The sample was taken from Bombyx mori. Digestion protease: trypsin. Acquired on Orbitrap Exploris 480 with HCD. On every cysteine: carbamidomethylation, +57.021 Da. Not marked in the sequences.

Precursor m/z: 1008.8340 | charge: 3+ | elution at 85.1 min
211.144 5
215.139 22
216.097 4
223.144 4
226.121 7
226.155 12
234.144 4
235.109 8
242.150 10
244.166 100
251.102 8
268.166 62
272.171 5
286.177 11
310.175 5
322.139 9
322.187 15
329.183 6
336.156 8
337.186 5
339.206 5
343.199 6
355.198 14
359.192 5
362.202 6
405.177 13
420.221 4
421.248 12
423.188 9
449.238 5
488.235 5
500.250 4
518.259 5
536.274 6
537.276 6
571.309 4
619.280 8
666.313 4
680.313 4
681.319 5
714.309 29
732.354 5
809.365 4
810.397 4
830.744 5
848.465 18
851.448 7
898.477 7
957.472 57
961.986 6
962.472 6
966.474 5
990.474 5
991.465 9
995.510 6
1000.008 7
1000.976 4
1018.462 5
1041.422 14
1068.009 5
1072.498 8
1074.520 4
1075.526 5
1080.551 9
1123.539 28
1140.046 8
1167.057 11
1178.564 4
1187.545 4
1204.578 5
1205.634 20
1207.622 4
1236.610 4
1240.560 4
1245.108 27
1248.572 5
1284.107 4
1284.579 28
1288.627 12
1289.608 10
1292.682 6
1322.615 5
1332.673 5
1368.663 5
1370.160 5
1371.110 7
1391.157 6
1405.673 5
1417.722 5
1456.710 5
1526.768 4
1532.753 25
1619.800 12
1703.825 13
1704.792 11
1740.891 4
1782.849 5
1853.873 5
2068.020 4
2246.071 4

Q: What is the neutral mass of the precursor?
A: Result 3023.480 Da; calc: (m/z − 1.00728) × 3.

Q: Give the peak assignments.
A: 244.17 [y(2)+ +PK] | 359.19 [y(3)+ +D] | 488.24 [y(4)+ +E] | 619.28 [y(5)+ +M] | 732.35 [y(6)+ +L] | 957.47 [y(8)+ +PQ] | 1072.50 [y(9)+ +D] | 1284.58 [y(11)+ +PD] | 961.99 [y(16)++] | 1068.01 [y(18)++ +PD] | 1140.05 [y(20)++ +GS] | 1245.11 [y(22)++ +PL] | 1288.63 [y(23)++ +S] | 1370.16 [y(24)++ +Y] | 1405.67 [y(25)++ +A] | 215.14 [b(2)+ +IT] | 286.18 [b(3)+ +A] | 449.24 [b(4)+ +Y] | 536.27 [b(5)+ +S] | 1740.89 [b(16)+] | 2068.02 [b(19)+ +PDD] | 1391.16 [b(25)++] | 226.16 [y(2)-H2O+] | 1236.61 [y(22)-NH3++] | 268.17 [b(3)-H2O+] | 518.26 [b(5)-H2O+] | 1074.52 [b(20)-NH3++] | 421.25 [a(4)+] | 211.14 [internal PL] | 226.12 [internal PQ] | 235.11 [internal AY] | 242.15 [internal QL] | 251.10 [internal YS] | 322.14 [internal AYS] | 336.16 [internal TAY] | 339.21 [internal PQL] | 355.20 [internal SPLG] | 423.19 [internal TAYS] | 666.31 [internal PDDPQL] | 714.31 [internal PQLMED]

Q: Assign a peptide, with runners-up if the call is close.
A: ITAYSPLGSPDRPWAKPDDPQLMEDPK [99%]

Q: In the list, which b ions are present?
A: b2, b3, b4, b5, b16, b19 and b25.

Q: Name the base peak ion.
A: m/z 244.166 corresponds to y(2)+, i.e. the last 2 residues (PK), charge 1+.

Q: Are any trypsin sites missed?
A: None.

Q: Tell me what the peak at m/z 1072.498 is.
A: Assignment for m/z 1072.498: y(9)+, i.e. the last 9 residues (DPQLMEDPK), charge 1+.